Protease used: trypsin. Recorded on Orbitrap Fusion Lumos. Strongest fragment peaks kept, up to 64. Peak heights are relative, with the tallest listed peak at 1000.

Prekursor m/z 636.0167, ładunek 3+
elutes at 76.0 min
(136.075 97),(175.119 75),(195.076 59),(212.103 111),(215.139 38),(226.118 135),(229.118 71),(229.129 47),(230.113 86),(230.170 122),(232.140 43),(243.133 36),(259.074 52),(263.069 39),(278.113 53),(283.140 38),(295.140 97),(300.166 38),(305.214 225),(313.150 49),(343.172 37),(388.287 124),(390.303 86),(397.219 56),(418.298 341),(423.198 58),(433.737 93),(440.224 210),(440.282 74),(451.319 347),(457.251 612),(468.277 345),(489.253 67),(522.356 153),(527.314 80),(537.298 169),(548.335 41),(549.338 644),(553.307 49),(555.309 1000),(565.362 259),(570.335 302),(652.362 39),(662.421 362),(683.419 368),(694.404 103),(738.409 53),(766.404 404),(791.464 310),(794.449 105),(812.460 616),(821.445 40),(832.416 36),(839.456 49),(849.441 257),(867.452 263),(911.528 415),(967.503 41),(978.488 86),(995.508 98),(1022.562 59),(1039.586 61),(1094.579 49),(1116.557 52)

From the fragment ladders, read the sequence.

In neutral form, the 3+ precursor at m/z 636.0167 has a mass of 1905.028 Da.

Start at 19.018 (water plus a proton) and follow the y series from the C-terminus:
y1 175.119: +156.101 = R
y2 232.140: +57.021 = G
y4 457.251: +225.111 = a gap that could be P + Q
y5 570.335: +113.084 = L/I
y6 683.419: +113.084 = L/I
y7 812.460: +129.041 = E
y8 911.528: +99.068 = V
y9 1039.586: +128.058 = Q
From the final y ion to the full peptide (MH+): 866.45 = residues not identified by this step

The b ladder begins at 1.007 (a proton) and is read from the N-terminus:
b1 468.277: +467.270 = Y with the terminal +304.21
b2 555.309: +87.032 = S
b3 652.362: +97.053 = P
b4 766.404: +114.042 = N
b5 867.452: +101.048 = T
b6 995.508: +128.056 = Q
b7 1094.579: +99.071 = V

From these steps alone: (+304.21)-YSPNTQVELL(225.111 Da)GR. Each L may be isoleucine.

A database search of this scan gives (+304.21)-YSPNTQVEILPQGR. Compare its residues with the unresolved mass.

225.111 Da is PQ, whose residues add up to 225.111.
Whole peptide: calculated 1905.028 Da, measured 1905.028.

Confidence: 99%
Peak assignments: y1 175.119; y2 232.140; y4 457.251; y4 2+ 229.129; y5 570.335; y6 683.419; y7 812.460; y8 911.528; y9 1039.586; b1 468.277; b2 555.309; b3 652.362; b4 766.404; b5 867.452; b6 995.508; b7 1094.579; y3-NH3 343.172; y4-NH3 440.224; y5-NH3 553.307; y7-H2O 794.449; y9-NH3 1022.562; b2-H2O 537.298; b5-H2O 849.441; b6-NH3 978.488; a1 440.282; a2 527.314; a4 738.409; a5 839.456; PN internal 212.103; EI-CO internal 215.139; PQ internal 226.118; VE internal 229.118; TQ internal 230.113; EI internal 243.133; PQG internal 283.140; PNT-H2O internal 295.140; PNT internal 313.150; Imm-Y 136.075; intact tag 305.214
Probable second peptide in the scan: (+304.21)-LMIEM(+15.99)DGTENK(+304.21) [z=3] - y1 451.319; b2 549.338; y2 565.362; b3 662.421; y3 694.404; b4 791.464; y6 967.503